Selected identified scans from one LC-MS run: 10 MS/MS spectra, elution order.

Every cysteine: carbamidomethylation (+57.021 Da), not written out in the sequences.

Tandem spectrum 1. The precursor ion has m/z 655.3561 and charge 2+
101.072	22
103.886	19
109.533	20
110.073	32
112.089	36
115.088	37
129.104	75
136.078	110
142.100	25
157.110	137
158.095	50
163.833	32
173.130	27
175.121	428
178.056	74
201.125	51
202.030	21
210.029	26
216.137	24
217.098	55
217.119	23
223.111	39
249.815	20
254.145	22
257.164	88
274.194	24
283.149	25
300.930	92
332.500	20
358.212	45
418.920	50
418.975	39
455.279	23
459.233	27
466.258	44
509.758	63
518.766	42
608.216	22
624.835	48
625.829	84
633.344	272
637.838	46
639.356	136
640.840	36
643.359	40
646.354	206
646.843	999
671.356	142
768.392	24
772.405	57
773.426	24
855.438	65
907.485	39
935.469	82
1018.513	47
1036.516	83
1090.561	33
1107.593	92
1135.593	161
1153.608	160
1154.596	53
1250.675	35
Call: RGAGISETYTVR - 99%
Modifications: none | Calculated mass: 1308.6786 Da | Mass error: +14.5 ppm | Share of listed intensity explained: 69% | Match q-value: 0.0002
Matched peaks: R-NH3 immonium at 112.089; Y immonium at 136.078; y1-H2O at 157.110; y1-NH3 at 158.095; int(IS-CO) at 173.130; y1 at 175.121; int(IS) at 201.125; y2-NH3 at 257.164; y2 at 274.194; y3-NH3 at 358.212; b5 at 455.279; b9-H2O++ at 459.233; b10-H2O++ at 509.758; b10++ at 518.766; y5 at 639.356; a7 at 643.359; parent-H2O++ at 646.354; parent-NH3++ at 646.843; b7 at 671.356; y6 at 768.392; b8 at 772.405; y7 at 855.438; b9 at 935.469; b10-H2O at 1018.513; b10 at 1036.516; a11 at 1107.593; b11 at 1135.593; y11 at 1153.608

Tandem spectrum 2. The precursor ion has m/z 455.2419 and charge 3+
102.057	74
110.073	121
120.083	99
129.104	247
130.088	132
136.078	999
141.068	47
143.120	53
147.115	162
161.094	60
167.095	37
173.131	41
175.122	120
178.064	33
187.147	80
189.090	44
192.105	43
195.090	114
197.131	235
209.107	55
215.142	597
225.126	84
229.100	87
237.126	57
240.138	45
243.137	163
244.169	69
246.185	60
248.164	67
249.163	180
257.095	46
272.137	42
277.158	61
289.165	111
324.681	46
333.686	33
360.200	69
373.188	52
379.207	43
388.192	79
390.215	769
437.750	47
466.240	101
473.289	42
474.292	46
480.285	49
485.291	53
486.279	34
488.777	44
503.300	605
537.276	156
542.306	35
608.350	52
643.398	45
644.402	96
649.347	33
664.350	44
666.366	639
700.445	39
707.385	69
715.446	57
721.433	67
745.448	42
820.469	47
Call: NGDEKLGIASMTK - 90%
Modifications: none | Calculated mass: 1362.6813 Da | Mass error: +16.5 ppm | Share of listed intensity explained: 14% | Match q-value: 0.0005
Matched peaks: E immonium at 102.057; y1-H2O at 129.104; y1-NH3 at 130.088; y1 at 147.115; y2 at 248.164; y3 at 379.207; y4 at 466.240; y5 at 537.276; y7 at 707.385; y8 at 820.469

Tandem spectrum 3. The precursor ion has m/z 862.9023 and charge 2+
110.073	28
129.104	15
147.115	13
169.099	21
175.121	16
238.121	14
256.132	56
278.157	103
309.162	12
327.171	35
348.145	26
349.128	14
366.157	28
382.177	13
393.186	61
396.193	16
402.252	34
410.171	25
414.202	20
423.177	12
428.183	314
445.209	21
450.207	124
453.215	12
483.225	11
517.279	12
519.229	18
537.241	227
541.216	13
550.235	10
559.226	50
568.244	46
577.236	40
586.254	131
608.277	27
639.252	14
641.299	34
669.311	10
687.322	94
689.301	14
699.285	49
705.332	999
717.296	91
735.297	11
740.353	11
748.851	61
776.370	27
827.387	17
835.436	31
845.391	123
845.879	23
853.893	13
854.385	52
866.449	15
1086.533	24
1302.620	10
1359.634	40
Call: NNHGTDGYSYVDLNR - 90%
Modifications: none | Calculated mass: 1723.7550 Da | Mass error: +20.3 ppm | Share of listed intensity explained: 12% | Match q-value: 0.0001
Matched peaks: H immonium at 110.073; y1 at 175.121; b3-H2O at 348.145; b3-NH3 at 349.128; b3 at 366.157; y3 at 402.252; b4 at 423.177; y4 at 517.279; b6 at 639.252; y13++ at 748.851; parent-H2O++ at 853.893; parent-NH3++ at 854.385; y7 at 866.449; y9 at 1086.533; y11 at 1302.620; y12 at 1359.634

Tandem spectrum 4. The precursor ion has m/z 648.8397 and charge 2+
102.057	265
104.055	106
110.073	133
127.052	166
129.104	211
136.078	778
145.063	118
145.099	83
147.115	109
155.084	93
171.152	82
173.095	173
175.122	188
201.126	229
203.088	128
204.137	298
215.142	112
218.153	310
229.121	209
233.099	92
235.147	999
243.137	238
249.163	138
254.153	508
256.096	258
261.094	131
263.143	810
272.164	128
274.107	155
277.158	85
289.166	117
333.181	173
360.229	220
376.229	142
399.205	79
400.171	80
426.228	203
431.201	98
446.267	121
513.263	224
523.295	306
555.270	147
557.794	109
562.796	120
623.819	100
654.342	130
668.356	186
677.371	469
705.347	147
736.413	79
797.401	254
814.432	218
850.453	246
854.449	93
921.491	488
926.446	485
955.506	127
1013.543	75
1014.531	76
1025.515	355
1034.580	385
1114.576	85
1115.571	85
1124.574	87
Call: ATVVEELEHGGR - 99%
Modifications: none | Calculated mass: 1295.6470 Da | Mass error: +13.8 ppm | Share of listed intensity explained: 27% | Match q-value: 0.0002
Matched peaks: E immonium at 102.057; H immonium at 110.073; a2 at 145.099; b2-H2O at 155.084; b2 at 173.095; y1 at 175.122; b3-H2O at 254.153; b3 at 272.164; y3 at 289.166; y7++ at 399.205; y4 at 426.228; y9++ at 513.263; y5 at 555.270; y10++ at 562.796; y6 at 668.356; y7 at 797.401; y8 at 926.446; y9 at 1025.515
Apparently also in the isolation window: VYLANNVYGVGK, charge 2, m/z 648.86; its peaks: y1 at 147.115; y2 at 204.137; b2 at 263.143; y4 at 360.229; b3 at 376.229; y5 at 523.295; y7 at 736.413; y8 at 850.453; y9 at 921.491; y10 at 1034.580

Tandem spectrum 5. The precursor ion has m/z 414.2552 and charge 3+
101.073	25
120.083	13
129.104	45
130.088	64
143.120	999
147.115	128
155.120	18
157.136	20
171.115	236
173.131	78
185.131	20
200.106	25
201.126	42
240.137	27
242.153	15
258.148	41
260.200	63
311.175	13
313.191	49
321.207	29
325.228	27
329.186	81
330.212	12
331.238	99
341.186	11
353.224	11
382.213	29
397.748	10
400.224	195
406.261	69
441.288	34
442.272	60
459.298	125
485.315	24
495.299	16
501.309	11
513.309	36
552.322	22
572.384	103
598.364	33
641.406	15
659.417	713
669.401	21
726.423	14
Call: IALTMLPPEKK - 90%
Modifications: none | Calculated mass: 1239.7261 Da | Mass error: +14.2 ppm | Share of listed intensity explained: 8% | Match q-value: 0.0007
Matched peaks: y1-NH3 at 130.088; y1 at 147.115; a2 at 157.136; b2 at 185.131; y4-H2O++ at 242.153; y4 at 501.309; y5 at 598.364

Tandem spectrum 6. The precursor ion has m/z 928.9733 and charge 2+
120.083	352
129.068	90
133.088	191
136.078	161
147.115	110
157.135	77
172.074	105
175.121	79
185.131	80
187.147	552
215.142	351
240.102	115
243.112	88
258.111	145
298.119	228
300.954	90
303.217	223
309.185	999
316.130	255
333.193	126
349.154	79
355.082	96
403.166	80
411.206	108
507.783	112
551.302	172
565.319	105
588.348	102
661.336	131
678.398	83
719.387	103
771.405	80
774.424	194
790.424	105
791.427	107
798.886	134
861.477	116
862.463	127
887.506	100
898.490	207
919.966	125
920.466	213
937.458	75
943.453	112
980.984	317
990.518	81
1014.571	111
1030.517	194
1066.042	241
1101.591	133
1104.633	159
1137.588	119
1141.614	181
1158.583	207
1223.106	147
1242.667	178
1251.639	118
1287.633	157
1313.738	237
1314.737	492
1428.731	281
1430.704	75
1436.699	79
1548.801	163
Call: NGGSIGETGSVGYLFDRK - 99%
Modifications: none | Calculated mass: 1855.9064 Da | Mass error: +13.8 ppm | Share of listed intensity explained: 27% | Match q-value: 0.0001
Matched peaks: F immonium at 120.083; Y immonium at 136.078; y1 at 147.115; b2 at 172.074; b4-H2O at 298.119; y2 at 303.217; b4 at 316.130; b5-H2O at 411.206; y4 at 565.319; y5 at 678.398; y14++ at 771.405; y7 at 898.490; parent-H2O++ at 919.966; parent-NH3++ at 920.466; y10 at 1141.614; y11 at 1242.667; y13 at 1428.731

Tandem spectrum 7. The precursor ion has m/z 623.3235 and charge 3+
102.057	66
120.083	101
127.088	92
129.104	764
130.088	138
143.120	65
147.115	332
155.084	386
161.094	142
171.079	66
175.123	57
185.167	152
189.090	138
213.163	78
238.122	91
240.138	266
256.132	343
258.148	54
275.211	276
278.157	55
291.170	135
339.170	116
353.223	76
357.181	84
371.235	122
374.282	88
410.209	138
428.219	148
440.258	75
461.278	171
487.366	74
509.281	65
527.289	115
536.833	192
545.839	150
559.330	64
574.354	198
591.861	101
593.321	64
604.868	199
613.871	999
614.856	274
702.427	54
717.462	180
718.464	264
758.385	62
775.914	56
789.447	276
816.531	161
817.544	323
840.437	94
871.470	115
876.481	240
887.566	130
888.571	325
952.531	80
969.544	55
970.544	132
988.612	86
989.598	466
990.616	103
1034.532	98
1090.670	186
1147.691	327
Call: TSEEFSKEIDQLGISGK - 90%
Modifications: none | Calculated mass: 1866.9211 Da | Mass error: +14.8 ppm | Share of listed intensity explained: 20% | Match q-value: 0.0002
Matched peaks: E immonium at 102.057; F immonium at 120.083; y1-H2O at 129.104; y1-NH3 at 130.088; y1 at 147.115; a2 at 161.094; b2-H2O at 171.079; b2 at 189.090; y3 at 291.170; y5 at 461.278; y7 at 702.427; y14++ at 775.914; y15++ at 840.437
Apparently also in the isolation window: EKLSPVLAMMK, charge 2, m/z 623.86; its peaks: b2 at 258.148; y2 at 278.157; b3 at 371.235; y5 at 593.321; y7 at 789.447; y8 at 876.481

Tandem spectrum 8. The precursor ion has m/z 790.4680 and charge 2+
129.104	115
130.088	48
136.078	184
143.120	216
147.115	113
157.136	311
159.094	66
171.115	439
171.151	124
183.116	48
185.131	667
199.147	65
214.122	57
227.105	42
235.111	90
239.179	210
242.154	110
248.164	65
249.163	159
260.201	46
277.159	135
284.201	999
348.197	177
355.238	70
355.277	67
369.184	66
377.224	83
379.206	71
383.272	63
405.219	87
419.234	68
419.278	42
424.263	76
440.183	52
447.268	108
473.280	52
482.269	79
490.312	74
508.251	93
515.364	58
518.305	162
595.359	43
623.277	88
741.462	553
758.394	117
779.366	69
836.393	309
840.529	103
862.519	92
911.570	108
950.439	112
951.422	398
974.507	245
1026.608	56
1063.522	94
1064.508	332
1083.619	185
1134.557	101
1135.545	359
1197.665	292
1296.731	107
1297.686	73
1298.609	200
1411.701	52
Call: LAVVNGDAVPEAAIIK - 99%
Modifications: none | Calculated mass: 1578.8981 Da | Mass error: +14.8 ppm | Share of listed intensity explained: 40% | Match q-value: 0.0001
Matched peaks: y1-H2O at 129.104; y1-NH3 at 130.088; y1 at 147.115; a2 at 157.136; b2 at 185.131; y2 at 260.201; b3 at 284.201; y3-H2O at 355.277; int(PEAA) at 369.184; b4 at 383.272; int(PEAAI) at 482.269; y5 at 515.364; y7 at 741.462; y8 at 840.529; y9 at 911.570; y11 at 1083.619; y12 at 1197.665; y13 at 1296.731
Apparently also in the isolation window: AVLYAINGGVDEMTK, charge 2, m/z 790.91; its peaks: b2 at 171.115; y2 at 248.164; y3 at 379.206; b4 at 447.268; y4 at 508.251; b5 at 518.305; y5 at 623.277; y8 at 836.393; y9 at 950.439; y10 at 1063.522; y11 at 1134.557

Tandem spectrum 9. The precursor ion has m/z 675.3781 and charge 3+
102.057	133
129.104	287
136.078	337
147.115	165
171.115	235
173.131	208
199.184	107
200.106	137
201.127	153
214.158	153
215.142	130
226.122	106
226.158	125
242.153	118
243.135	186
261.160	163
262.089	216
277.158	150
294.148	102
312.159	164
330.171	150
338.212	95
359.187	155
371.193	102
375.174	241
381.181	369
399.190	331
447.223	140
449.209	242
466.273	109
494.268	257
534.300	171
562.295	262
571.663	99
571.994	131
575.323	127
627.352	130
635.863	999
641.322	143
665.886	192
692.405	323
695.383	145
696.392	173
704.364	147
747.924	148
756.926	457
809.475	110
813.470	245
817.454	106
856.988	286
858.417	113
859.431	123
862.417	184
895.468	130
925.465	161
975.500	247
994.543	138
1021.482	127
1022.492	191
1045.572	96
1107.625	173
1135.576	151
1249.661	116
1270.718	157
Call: [-17.0265]-QSLSLEIPKDLLEKGENK - 99%
Modifications: cyclisation to pyroglutamate on the N-terminus | Calculated mass: 2023.0837 Da | Mass error: +14.2 ppm | Share of listed intensity explained: 55% | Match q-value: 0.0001
Matched peaks: E immonium at 102.057; y1-H2O at 129.104; y1 at 147.115; int(SL-CO) at 173.131; int(SL) at 201.127; int(LE-CO) at 215.142; int(PK) at 226.158; int(LE) at 243.135; y2 at 261.160; b3-H2O at 294.148; b3 at 312.159; int(SLE) at 330.171; b4-H2O at 381.181; b4 at 399.190; y4 at 447.223; b5-H2O at 494.268; y15+++ at 571.663; y15+++ iso1 at 571.994; y5 at 575.323; y11-NH3++ at 627.352; y11++ at 635.863; b6 at 641.322; y12++ at 692.405; y6 at 704.364; y13-H2O++ at 747.924; y13++ at 756.926; y14++ at 813.470; y7 at 817.454; y15++ at 856.988; y9 at 1045.572; y11 at 1270.718

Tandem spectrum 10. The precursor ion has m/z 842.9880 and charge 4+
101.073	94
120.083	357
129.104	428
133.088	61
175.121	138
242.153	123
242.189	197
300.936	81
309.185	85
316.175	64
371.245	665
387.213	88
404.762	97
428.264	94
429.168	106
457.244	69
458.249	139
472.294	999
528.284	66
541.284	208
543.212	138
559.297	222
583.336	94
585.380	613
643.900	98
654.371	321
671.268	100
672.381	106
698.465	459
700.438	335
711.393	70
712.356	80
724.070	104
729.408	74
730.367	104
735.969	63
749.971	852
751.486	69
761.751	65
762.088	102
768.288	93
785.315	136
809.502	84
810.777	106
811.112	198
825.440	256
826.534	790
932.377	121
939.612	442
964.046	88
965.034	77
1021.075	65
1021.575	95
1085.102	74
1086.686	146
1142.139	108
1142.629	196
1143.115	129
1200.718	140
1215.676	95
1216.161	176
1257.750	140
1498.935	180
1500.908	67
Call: IKFTSPVRPFILVPSEDNQNFIQLITPVR - 90%
Modifications: none | Calculated mass: 3367.8656 Da | Mass error: +17.0 ppm | Share of listed intensity explained: 58% | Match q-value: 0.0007
Matched peaks: Q immonium at 101.073; F immonium at 120.083; y1 at 175.121; int(IQ) at 242.153; b2 at 242.189; y3 at 371.245; y7-H2O++ at 404.762; int(PSED) at 429.168; y4 at 472.294; int(PSEDN) at 543.212; y5 at 585.380; int(PSEDNQ) at 671.268; y6 at 698.465; b12++ at 700.438; b13++ at 749.971; b20+++ at 761.751; b20+++ iso1 at 762.088; y7-NH3 at 809.502; b21+++ at 810.777; b21+++ iso1 at 811.112; y8 at 939.612; b17++ at 964.046; b18++ at 1021.075; b18++ iso1 at 1021.575; b19++ at 1085.102; y9 at 1086.686; y10 at 1200.718; b13 at 1498.935

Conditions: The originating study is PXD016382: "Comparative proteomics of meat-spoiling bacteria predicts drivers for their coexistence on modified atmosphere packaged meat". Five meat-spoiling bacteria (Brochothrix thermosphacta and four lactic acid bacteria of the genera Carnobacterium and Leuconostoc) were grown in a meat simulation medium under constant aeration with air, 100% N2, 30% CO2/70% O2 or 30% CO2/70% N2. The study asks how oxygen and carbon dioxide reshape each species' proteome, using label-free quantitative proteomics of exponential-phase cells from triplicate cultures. The sample: material: bacterial cells; medium: meat simulation medium; time: exponential growth phase. Protease used: trypsin. Acquisition: HCD on Q Exactive HF-X.